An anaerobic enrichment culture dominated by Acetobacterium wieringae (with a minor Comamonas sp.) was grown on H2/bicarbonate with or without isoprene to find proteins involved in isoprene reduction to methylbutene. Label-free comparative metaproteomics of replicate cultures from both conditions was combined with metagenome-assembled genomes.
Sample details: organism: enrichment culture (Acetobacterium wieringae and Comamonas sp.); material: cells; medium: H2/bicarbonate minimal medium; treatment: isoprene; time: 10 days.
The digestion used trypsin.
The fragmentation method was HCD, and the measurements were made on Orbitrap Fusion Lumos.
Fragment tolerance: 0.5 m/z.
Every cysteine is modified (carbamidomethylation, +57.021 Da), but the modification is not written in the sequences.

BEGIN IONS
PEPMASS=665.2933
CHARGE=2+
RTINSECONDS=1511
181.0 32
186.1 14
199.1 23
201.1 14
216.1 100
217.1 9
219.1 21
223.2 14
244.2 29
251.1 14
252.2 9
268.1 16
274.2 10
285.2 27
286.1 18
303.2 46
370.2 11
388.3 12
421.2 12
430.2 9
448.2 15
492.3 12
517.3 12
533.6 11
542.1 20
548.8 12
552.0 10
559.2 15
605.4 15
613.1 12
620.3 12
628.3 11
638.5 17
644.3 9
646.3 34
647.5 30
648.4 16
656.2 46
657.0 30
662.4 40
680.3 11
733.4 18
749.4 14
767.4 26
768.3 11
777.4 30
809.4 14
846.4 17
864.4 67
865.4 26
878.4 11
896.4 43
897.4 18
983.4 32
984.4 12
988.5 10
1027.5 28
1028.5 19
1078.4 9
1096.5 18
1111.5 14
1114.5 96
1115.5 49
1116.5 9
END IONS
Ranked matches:
#1 SQSYSDGKEESL (confident, 99%)
Modifications: none | Theoretical neutral mass: 1328.5732 Da | Explained intensity: 50% | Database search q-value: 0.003 | Observed mass: 1328.572 Da | Residues the ladder does not order: S1-Q2, K8-E10, S11-L12
Peak labels:
- b2, 216.1
- y10, 1114.5
- y8, 864.4
- y10 M+1, 1115.5
- b3, 303.2
- precursor-18^2, 656.2
- y6, 662.4
- y7, 777.4
- y9, 1027.5
- b3-18, 285.2
- y8 M+1, 865.4
- b2-17, 199.1
- y2, 219.1
- y9 M+1, 1028.5
- y10-18, 1096.5
- y8-18, 846.4
- y5, 605.4
- b4-18, 448.2
- b10, 1111.5
- y2-18, 201.1